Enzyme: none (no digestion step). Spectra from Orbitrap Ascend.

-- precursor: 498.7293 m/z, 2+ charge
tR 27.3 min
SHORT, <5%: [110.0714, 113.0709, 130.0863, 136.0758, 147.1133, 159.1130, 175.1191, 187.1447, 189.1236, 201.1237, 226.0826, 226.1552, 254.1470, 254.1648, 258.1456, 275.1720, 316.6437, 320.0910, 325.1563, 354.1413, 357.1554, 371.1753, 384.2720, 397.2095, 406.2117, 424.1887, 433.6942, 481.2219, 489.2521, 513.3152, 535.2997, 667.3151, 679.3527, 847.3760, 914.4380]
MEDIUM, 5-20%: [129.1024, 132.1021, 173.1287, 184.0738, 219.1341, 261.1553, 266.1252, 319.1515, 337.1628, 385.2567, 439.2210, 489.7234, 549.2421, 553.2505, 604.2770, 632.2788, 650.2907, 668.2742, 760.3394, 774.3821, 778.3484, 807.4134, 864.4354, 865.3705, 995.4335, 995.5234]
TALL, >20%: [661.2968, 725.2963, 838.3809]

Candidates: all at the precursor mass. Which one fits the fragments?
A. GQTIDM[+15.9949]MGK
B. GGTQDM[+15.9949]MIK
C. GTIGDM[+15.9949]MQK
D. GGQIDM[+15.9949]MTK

Result: C, GTIGDM[+15.9949]MQK. The counts of b and y ions that match are 1 for A, 1 for B, 7 for C and 1 for D.

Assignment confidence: highly likely
Other candidates: GTIGDMM[+15.9949]QK (less likely)
Annotation (best match):
129.1024	y1-H2O+
130.0863	y1-NH3+
147.1133	y1+
254.1470	b3-H2O+
258.1456	y2-NH3+
275.1720	y2+
320.0910	int(GDM[+15.9949])
406.2117	y3+
489.2521	y4-CH4SO+
489.7234	prec-H2O++
553.2505	y4+
604.2770	y5-CH4SO+
661.2968	y6-CH4SO+
668.2742	y5+
725.2963	y6+
774.3821	y7-CH4SO+
838.3809	y7+
Probable co-eluting peptide: RPPPSGSQGL (2+, m/z 498.27): y1+ 132.1021, y2+ 189.1236, b5+ 535.2997, b7+ 679.3527, b8+ 807.4134, b9+ 864.4354